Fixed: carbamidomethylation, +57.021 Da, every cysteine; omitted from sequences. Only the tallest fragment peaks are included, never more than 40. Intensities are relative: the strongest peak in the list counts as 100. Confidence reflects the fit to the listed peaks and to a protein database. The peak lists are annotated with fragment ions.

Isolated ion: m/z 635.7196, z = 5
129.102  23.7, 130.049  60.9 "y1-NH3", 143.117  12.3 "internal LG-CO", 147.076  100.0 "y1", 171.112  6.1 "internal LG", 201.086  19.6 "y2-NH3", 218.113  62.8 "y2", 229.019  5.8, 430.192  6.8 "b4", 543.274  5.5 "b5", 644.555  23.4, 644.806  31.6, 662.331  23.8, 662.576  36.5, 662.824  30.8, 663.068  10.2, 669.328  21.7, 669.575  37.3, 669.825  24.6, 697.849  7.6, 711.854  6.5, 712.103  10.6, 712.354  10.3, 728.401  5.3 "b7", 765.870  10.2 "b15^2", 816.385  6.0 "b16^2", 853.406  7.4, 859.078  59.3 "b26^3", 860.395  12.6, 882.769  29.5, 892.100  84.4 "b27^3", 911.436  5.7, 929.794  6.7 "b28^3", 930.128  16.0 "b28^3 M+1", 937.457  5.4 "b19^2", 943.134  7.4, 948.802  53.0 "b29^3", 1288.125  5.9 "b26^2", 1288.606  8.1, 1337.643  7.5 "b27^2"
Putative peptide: KADDLGKGGNEESTKTGNAGSRLACGVIGIAQ
Assignment confidence: 0.90
Alternative assignments: none in contention
PTMs: only the fixed ones; Molecular formula: C129H220N42O49S; Monoisotopic mass: 3173.5735 Da; Error: -3.7 ppm; Bond coverage: 12 of 31; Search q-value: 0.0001; Organism: Homo sapiens; Observed mass: 3173.562 Da

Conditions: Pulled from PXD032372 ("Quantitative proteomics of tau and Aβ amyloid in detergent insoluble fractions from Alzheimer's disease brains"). Origin (species): Homo sapiens. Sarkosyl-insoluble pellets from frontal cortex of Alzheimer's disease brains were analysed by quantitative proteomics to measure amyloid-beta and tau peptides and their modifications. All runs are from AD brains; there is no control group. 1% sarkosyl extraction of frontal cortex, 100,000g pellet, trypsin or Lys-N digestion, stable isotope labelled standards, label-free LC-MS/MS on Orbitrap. Experimental condition: material: frontal cortex; clinical group: Alzheimer's disease. Proteolysis was carried out with Lys-N. Instrument used: Orbitrap Eclipse. Fragmentation used: HCD.